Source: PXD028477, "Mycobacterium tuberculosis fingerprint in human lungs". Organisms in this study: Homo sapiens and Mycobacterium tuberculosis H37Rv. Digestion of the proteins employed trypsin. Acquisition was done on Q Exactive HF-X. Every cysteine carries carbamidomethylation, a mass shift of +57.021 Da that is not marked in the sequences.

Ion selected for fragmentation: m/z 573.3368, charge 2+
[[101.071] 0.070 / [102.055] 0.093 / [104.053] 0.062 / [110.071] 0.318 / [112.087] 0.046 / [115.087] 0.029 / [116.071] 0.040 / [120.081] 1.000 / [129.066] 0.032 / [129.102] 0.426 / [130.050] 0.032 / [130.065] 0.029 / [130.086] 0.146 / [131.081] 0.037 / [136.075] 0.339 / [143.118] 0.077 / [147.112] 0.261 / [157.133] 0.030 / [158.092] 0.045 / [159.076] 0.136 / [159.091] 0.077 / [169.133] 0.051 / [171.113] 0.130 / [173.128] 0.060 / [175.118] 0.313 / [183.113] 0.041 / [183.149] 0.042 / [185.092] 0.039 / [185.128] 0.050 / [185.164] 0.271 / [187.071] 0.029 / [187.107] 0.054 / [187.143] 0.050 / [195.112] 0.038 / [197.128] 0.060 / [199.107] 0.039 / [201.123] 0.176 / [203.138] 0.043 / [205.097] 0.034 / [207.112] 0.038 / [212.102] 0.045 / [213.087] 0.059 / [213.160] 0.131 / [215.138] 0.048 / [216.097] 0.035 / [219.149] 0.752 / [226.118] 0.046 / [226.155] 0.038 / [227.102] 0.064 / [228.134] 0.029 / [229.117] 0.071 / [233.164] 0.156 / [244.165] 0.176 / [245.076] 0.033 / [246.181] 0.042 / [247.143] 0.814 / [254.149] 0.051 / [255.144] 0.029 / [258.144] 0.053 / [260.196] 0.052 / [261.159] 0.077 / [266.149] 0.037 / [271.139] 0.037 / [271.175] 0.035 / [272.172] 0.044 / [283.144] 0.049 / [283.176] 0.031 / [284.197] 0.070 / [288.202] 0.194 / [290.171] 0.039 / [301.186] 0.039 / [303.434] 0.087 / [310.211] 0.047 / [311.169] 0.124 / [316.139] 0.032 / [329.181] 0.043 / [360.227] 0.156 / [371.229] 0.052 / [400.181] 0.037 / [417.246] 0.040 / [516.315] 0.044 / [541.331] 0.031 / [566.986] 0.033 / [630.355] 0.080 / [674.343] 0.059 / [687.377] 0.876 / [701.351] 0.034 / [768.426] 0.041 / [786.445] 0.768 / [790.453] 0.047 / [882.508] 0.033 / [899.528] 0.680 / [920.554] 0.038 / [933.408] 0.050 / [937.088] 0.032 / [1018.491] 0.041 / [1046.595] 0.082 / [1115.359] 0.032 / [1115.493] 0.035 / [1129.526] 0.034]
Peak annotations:
- imm E, 102.055
- imm R-NH3, 112.087
- imm F, 120.081
- y_1-NH3, 158.092
- y_1, 175.118
- internal LV-CO, 185.164
- internal VE-CO, 201.123
- internal LV, 213.160
- a_2, 219.149
- internal VE, 229.117
- internal FL-CO, 233.164
- b_2, 247.143
- internal FL, 261.159
- internal VGN, 271.139
- y_2-NH3, 271.175
- y_2, 288.202
- b_3, 360.227
- internal GNVE, 400.181
- y_3, 417.246
- b_5, 516.315
- b_6, 630.355
- y_6, 687.377
- y_7-H2O, 768.426
- y_7, 786.445
- y_8-NH3, 882.508
- y_8, 899.528
- y_9, 1046.595
Best candidate: VFLVGNVEIR
Confidence in the match: almost certain
Could also be: none in contention
PTMs: none
Precursor mass error: -1.2 ppm
From protein: Cartilage intermediate layer protein 2 (CILP2, Q8IUL8)
Location: 713-722
Organism: Homo sapiens
Residues whose order the peaks leave open: none